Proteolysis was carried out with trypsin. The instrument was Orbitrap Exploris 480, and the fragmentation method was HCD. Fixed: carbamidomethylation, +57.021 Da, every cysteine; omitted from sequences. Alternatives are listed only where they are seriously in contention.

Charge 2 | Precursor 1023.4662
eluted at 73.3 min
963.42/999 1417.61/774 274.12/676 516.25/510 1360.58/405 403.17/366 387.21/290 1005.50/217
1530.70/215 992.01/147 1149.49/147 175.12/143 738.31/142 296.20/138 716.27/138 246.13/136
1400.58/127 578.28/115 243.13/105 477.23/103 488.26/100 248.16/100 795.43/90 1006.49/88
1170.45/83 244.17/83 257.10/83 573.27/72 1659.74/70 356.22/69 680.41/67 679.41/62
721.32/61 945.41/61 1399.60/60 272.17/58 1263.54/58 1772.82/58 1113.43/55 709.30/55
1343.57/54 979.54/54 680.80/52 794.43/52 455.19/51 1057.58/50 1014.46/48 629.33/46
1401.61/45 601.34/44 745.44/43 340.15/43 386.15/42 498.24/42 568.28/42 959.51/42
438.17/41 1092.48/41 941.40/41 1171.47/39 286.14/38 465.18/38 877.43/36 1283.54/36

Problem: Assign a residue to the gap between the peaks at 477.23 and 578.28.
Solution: It works out to 101.05, which fits threonine (T) (residue mass 101.05).

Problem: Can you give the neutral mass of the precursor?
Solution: 2044.918 Da, obtained as 2 × (m/z − 1.00728).

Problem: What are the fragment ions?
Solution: y2 +TK (248.16), y5 +GGD (477.23), y6 +T (578.28), y7 +C (738.31), y9 +PQ (963.42), y11 +GE (1149.49), y12 +N (1263.54), y13 +P (1360.58), y13++ (680.80), y14 +G (1417.61), y14++ (709.30), y15 +I (1530.70), y16 +E (1659.74), y17 +L (1772.82), b2 +IC (274.12), b3 +L (387.21), b4 +E (516.25), b5 +I (629.33), y9-H2O (945.41), y13-NH3 (1343.57), y14-H2O (1399.60), y14-NH3 (1400.58), b4-H2O (498.24), a2 (246.13), a4 (488.26), a5 (601.34), precursor-H2O++ (1014.46), int. LE (243.13), int. LEI (356.22), int. PQC (386.15), int. CLE (403.17)

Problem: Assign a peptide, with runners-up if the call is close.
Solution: ICLEIGPNGEPQCTGGDTK
ID confidence: 0.99